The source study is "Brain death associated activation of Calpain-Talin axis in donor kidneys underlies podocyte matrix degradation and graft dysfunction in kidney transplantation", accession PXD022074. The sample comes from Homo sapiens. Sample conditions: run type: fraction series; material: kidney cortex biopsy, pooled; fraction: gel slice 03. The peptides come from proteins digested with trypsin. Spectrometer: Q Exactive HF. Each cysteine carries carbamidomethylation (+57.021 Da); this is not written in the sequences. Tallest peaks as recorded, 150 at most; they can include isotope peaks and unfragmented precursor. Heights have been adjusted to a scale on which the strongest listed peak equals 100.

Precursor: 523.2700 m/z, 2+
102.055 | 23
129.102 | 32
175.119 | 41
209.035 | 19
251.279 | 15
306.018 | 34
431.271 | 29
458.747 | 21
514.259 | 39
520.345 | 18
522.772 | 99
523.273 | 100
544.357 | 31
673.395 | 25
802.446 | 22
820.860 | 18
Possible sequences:
- ENEELKQR, 99%
Mods: none | Formula: C42H72N14O17 | Calculated monoisotopic mass: 1044.5200 Da | Bond coverage: 6 of 7 | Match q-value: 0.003 | Protein's organism: Homo sapiens | Precursor neutral mass: 1044.525 Da | Order not shown by the fragments: K6-Q7
Fragment ions:
- 175.12: y1
- 514.26: precursor-H2O++
- 544.36: y4
- 431.27: y3
- 673.40: y5
- 102.06: a1
- 802.45: y6
- 458.75: y7++